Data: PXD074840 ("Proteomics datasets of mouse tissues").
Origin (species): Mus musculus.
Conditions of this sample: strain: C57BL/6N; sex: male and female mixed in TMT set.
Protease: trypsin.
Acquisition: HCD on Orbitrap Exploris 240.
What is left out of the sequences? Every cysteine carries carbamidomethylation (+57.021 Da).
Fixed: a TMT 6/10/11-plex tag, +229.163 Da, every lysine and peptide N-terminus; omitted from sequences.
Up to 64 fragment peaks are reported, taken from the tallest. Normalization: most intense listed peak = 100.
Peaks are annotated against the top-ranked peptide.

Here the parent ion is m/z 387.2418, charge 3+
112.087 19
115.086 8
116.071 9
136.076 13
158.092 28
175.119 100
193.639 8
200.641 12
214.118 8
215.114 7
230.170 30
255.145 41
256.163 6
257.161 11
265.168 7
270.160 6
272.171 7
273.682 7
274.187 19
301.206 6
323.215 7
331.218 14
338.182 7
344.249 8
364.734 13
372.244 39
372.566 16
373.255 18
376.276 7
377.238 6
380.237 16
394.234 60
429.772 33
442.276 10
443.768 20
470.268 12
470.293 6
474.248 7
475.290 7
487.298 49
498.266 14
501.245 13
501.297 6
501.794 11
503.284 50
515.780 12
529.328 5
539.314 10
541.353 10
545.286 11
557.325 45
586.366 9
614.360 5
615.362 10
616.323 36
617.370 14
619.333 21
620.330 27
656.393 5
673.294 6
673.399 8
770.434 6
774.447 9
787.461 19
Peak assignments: 175.119 y1 +R, 274.187 y2 +V, 373.255 y3 +V, 487.298 y4 +N, 586.366 y5 +V, 673.399 y6 +S, 774.447 y7 +T, 193.639 b1(2+) +R, 787.461 b5, 394.234 b5(2+), 443.768 b6(2+) +V, 158.092 y1-NH3, 257.161 y2-NH3, 470.268 y4-NH3, 470.293 b2-NH3, 557.325 b3-NH3, 656.393 b4-NH3, 770.434 b5-NH3, 214.118 VN internal, 112.087 immonium R-NH3, 230.170 tag ion
Assignment: RTSVNVVR, 99%
Mods: only the fixed ones
Calculated mass: 1158.7036 Da
Explained intensity: 46%
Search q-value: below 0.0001
From protein: Carbamoyl-phosphate synthase [ammonia], mitochondrial (Cps1, Q8C196)
Position in protein: 682-689
Taxon: Mus musculus
Precursor neutral mass: 1158.704 Da